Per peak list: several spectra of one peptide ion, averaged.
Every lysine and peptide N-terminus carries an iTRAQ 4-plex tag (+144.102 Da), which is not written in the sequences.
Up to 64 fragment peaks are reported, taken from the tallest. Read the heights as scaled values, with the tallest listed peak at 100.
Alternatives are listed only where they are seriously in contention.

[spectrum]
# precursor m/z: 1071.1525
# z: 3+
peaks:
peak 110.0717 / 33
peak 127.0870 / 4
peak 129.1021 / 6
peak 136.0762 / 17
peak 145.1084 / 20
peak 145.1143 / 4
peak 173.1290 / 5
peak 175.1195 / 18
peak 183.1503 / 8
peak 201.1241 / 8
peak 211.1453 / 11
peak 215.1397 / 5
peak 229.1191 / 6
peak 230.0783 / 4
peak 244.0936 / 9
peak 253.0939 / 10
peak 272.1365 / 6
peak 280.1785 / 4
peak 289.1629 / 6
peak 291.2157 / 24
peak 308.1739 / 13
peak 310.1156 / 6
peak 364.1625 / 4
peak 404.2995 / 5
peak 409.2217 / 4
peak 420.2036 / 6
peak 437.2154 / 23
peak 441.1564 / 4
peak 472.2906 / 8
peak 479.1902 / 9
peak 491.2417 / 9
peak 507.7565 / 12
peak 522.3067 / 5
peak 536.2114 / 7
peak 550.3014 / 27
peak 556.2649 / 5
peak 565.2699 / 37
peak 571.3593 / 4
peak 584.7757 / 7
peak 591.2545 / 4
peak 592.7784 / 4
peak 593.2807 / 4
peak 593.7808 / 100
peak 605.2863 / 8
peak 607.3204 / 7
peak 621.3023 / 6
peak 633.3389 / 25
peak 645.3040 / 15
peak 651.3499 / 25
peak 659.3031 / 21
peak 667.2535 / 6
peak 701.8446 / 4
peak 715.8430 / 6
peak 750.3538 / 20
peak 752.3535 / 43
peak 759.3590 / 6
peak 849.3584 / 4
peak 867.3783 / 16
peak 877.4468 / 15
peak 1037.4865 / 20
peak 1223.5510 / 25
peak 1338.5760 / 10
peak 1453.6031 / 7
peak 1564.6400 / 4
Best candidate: YELTPEHDGMLSIQDDGEGLDFNAMNR, very high
Chemical formula: C133[13C]3H207N36[15N]O49S2
Intensity explained: 84%
Cleavages seen: 22 of 26
Annotation:
110.0717  immonium H
136.0762  immonium Y
145.1084  tag ion
173.1290  internal-LS-28
175.1195  y1
201.1241  internal-LS
215.1397  internal-LT
229.1191  internal-LD
244.0936  internal-QD
253.0939  internal-HD
272.1365  y2-17
280.1785  a1
289.1629  y2
308.1739  b1
310.1156  internal-HDG
364.1625  internal-PEH
409.2217  a2
420.2036  y3
437.2154  b2
441.1564  internal-HDGM
479.1902  internal-PEHD
491.2417  y4
507.7565  b7^2+
522.3067  a3
536.2114  internal-PEHDG
550.3014  b3
556.2649  b8-18^2+
565.2699  b8^2+
584.7757  b9-18^2+
593.7808  b9^2+
605.2863  y5
633.3389  b4-18
651.3499  b4
659.3031  b10^2+
667.2535  internal-PEHDGM
715.8430  b11^2+
750.3538  b12-18^2+
752.3535  y6
759.3590  b12^2+
867.3783  y7
877.4468  b6
1037.4865  y9
1223.5510  y11
1338.5760  y12
1453.6031  y13
1564.6400  y14-17

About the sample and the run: Taxon: Plasmodium falciparum. How were the ions fragmented? By HCD.